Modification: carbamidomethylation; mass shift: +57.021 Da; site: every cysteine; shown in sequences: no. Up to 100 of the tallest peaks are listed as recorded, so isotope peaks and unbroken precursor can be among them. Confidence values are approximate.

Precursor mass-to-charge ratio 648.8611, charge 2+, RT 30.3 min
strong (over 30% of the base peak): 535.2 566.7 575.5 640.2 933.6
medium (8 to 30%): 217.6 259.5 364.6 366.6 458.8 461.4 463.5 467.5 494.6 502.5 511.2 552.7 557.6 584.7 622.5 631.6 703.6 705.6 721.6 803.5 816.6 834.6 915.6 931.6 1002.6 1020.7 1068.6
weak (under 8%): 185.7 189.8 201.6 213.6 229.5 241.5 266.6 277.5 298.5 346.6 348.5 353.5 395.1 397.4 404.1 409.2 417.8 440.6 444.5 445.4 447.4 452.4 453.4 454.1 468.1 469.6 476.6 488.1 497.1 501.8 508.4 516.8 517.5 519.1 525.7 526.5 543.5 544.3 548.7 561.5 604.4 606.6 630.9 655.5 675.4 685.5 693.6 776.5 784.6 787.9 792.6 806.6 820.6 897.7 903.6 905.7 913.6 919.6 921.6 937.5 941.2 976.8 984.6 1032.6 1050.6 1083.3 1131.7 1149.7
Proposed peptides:
#1 EVHKKVIVSEE	0.99
Theoretical neutral mass: 1295.7085 Da | Cleavages seen: 9 of 10 | Order not fixed by the main ion series: none
Peak labels:
463.5  y4+
467.5  b8++
511.2  b9++
535.2  y9++
575.5  b10++ or y10-H2O++
584.7  y10++
604.4  b5-H2O+
622.5  b5+
640.2  prec-H2O++
675.4  y6+
703.6  b6-H2O+
721.6  b6+
803.5  y7+
806.6  a7+
816.6  b7-H2O+
834.6  b7+
905.7  a8+
913.6  y8-H2O+
915.6  b8-H2O+
931.6  y8+
933.6  b8+
1002.6  b9-H2O+
1020.7  b9+
1050.6  y9-H2O+
1068.6  y9+
1131.7  b10-H2O+

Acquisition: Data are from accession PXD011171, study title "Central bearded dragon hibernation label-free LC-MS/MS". The sample comes from Pogona vitticeps. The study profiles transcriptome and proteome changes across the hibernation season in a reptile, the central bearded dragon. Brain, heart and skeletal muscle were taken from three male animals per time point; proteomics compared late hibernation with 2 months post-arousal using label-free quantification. Proteolysis: trypsin. Mass spectrometer: Orbitrap Fusion Lumos. Expect fragment mass errors of up to 0.5 m/z.